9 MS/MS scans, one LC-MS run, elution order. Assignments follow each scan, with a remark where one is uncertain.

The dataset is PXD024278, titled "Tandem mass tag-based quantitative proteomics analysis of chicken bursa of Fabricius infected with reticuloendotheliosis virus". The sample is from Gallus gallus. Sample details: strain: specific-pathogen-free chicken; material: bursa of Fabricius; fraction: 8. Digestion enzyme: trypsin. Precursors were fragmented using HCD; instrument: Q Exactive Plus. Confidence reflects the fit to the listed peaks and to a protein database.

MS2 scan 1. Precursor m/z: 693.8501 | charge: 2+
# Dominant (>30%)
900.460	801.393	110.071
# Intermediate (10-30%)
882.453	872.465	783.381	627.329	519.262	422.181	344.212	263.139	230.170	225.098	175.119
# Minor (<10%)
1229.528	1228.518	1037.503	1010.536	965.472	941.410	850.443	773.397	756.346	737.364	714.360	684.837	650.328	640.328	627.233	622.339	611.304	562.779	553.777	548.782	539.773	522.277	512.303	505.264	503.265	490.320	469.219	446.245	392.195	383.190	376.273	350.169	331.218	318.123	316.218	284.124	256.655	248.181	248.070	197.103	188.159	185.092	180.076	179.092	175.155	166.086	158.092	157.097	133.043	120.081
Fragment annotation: -
Suggested sequence: unknown
Observed mass: 1385.686 Da

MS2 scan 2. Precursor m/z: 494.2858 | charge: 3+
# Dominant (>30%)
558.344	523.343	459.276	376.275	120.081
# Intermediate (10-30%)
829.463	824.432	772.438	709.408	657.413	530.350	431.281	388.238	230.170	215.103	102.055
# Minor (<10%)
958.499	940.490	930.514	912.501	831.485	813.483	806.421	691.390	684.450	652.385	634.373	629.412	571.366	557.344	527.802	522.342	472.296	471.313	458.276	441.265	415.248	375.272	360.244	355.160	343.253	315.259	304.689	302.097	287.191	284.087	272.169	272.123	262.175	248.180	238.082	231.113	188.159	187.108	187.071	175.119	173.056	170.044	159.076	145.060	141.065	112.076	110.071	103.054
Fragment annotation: -
Suggested sequence: not identified
Observed mass: 1479.836 Da

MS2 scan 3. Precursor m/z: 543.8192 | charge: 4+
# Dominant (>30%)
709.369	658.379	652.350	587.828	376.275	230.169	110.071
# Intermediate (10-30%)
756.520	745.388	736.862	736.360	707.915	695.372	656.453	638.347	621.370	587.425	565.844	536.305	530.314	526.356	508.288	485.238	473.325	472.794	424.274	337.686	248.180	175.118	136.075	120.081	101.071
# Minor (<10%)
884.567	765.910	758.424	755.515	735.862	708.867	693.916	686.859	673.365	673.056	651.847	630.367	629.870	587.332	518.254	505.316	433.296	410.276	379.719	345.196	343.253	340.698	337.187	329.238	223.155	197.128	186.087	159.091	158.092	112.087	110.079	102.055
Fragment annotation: {"175.118": "y(1)", "508.288": "y(4)", "621.370": "y(5)", "758.424": "y(6)", "379.719": "y(6)^2", "343.253": "b(1)", "472.794": "b(4)^2", "565.844": "b(6)^2", "629.870": "b(7)^2", "658.379": "b(8)^2", "707.915": "b(9)^2", "158.092": "y(1)-NH3", "101.071": "Q immonium", "102.055": "E immonium", "110.071": "H immonium", "112.087": "R-NH3 immonium", "136.075": "Y immonium", "230.169": "whole tag", "630.367": "b(7)^2+i"}
Suggested sequence: (tmt)-LK(tmt)EDVSQGVHIAVYR, 0.98
Formula: C92[13C]8H164N24[15N]2O27; Protein: U4/U6 small nuclear ribonucleoprotein Prp3 (PRPF3, Q5ZJ85); Position in protein: 534-548; Observed mass: 2171.248 Da

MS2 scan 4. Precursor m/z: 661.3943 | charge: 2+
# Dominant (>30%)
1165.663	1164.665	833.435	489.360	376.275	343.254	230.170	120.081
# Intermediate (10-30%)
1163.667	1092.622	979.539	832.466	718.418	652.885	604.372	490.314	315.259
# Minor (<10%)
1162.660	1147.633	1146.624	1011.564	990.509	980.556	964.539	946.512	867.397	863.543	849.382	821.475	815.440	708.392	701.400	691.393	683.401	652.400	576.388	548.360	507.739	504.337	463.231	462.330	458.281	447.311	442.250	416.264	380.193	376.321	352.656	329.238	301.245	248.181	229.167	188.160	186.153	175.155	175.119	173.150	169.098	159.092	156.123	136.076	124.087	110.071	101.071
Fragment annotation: {"376.275": "y(1)", "489.360": "y(2)", "832.466": "y(5)", "979.539": "y(6)", "343.254": "b(1)", "490.314": "b(2)", "604.372": "b(3)", "718.418": "b(4)", "833.435": "b(5)", "946.512": "b(6)", "701.400": "y(4)-NH3", "815.440": "b(5)-H2O", "315.259": "a(1)", "462.330": "a(2)", "652.400": "prec-H2O^2", "652.885": "prec-NH3^2", "120.081": "F immonium", "230.170": "whole tag"}
Suggested sequence: (tmt)-LFNNDLK(tmt), 0.70
Observed mass: 1320.774 Da

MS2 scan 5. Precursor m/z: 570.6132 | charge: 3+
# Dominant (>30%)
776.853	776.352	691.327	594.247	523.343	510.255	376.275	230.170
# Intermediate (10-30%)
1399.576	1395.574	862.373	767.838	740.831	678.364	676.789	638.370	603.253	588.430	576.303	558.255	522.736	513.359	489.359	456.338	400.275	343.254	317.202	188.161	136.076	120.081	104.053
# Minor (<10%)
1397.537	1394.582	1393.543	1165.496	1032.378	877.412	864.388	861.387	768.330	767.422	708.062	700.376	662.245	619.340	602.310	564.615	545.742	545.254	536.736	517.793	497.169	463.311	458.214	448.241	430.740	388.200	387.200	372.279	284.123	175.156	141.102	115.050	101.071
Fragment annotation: -
Suggested sequence: not identified
Observed mass: 1708.818 Da

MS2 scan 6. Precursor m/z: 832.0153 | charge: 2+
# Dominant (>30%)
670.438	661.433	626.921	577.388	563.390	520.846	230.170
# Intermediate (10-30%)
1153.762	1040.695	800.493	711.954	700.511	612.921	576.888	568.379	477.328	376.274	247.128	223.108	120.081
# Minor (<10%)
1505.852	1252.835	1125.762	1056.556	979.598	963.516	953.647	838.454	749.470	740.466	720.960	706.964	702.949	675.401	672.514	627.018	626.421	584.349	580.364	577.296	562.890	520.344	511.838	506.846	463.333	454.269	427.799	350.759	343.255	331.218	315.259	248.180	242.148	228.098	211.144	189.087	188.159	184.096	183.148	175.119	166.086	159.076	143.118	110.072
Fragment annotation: {"166.086": "y(1)", "223.108": "y(2)", "963.516": "y(10)", "343.255": "b(1)", "700.511": "b(2)", "953.647": "b(5)", "1040.695": "b(6)", "520.846": "b(6)^2", "1153.762": "b(7)", "577.388": "b(7)^2", "1252.835": "b(8)", "626.921": "b(8)^2", "670.438": "b(9)^2", "720.960": "b(10)^2", "749.470": "b(11)^2", "511.838": "b(6)-H2O^2", "568.379": "b(7)-H2O^2", "661.433": "b(9)-H2O^2", "711.954": "b(10)-H2O^2", "740.466": "b(11)-H2O^2", "315.259": "a(1)", "672.514": "a(2)", "159.076": "int. TG", "189.087": "int. ST", "120.081": "F immonium", "230.170": "whole tag"}
Suggested sequence: (tmt)-IK(tmt)PGVSLVSTGF, 0.95
Formula: C72[13C]8H133N15[15N]2O20; Protein: FRY like transcription coactivator (FRYL, A0A8V0Z3Q1); Position in protein: 3087-3098; Observed mass: 1662.016 Da

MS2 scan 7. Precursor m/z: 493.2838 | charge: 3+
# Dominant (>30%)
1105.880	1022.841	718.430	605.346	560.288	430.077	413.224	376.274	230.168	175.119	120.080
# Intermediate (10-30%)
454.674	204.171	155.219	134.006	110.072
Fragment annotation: {"175.119": "y(1)", "413.224": "y(3)", "560.288": "y(4)", "605.346": "b(3)", "718.430": "b(4)", "110.072": "H immonium", "120.080": "F immonium", "230.168": "whole tag"}
Suggested sequence: (tmt)-FLDLSLFTHR, 0.90
Formula: C67[13C]4H109N16[15N]O17; Observed mass: 1476.830 Da

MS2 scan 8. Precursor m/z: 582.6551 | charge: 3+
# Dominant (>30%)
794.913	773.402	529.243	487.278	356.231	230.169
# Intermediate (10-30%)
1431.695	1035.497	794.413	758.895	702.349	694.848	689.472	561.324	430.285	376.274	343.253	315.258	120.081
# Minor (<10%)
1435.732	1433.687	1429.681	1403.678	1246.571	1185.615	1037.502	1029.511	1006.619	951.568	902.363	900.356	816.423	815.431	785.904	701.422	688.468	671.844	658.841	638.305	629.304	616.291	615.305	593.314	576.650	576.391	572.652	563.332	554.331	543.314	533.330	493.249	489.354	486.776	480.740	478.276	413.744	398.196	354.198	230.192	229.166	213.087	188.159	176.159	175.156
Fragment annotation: -
Suggested sequence: not identified
Observed mass: 1744.943 Da

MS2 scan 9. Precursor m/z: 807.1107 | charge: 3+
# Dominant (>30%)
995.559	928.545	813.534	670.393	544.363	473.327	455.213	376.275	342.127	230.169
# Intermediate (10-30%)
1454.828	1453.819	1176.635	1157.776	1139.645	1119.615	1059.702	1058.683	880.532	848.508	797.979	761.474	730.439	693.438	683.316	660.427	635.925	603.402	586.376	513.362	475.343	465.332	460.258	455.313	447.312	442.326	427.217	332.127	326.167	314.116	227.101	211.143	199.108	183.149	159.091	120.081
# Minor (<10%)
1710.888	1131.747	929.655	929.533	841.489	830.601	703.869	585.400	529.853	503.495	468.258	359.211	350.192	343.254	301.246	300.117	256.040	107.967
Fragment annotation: -
Suggested sequence: not identified
Observed mass: 2418.310 Da